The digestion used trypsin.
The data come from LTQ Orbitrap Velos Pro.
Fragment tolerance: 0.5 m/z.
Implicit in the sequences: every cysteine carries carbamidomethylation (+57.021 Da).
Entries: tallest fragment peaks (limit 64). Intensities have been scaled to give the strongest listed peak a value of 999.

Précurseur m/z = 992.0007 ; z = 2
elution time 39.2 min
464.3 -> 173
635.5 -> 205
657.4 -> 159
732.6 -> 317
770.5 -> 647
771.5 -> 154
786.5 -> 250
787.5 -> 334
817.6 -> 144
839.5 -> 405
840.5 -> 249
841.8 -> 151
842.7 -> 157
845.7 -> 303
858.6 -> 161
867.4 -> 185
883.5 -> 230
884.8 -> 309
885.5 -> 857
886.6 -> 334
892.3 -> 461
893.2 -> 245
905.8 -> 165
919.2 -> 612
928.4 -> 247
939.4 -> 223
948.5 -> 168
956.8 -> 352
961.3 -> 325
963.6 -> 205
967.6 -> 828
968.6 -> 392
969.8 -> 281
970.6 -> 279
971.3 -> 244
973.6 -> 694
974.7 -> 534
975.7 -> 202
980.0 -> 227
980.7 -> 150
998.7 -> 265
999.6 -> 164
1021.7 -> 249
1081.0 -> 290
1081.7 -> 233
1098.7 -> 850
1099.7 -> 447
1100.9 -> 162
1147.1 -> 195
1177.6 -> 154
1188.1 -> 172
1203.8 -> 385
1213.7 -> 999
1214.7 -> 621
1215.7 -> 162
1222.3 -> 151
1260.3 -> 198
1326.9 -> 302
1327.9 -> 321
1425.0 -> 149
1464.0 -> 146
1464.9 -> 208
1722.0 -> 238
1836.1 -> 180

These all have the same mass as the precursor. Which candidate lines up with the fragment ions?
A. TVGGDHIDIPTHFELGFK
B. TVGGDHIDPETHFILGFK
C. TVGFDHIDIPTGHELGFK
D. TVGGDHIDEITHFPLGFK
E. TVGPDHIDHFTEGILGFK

Answer: C, TVGFDHIDIPTGHELGFK. Matches among the b and y ions: 4 for A, 5 for B, 14 for C, 4 for D and 4 for E.

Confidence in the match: very high, 99%
Marked peaks: 464.3 [y4], 787.5 [y7], 1098.7 [y10], 1213.7 [y11], 1326.9 [y12], 1464.0 [y13], 732.6 [y13^2+], 892.3 [y16^2+], 657.4 [b6], 770.5 [b7], 885.5 [b8], 998.7 [b9], 845.7 [b16^2+], 919.2 [b17^2+], 1081.7 [y10-NH3], 867.4 [b8-H2O], 980.7 [b9-H2O], 771.5 [b7 iso1], 886.6 [b8 iso1], 999.6 [b9 iso1], 1099.7 [y10 iso1], 1214.7 [y11 iso1]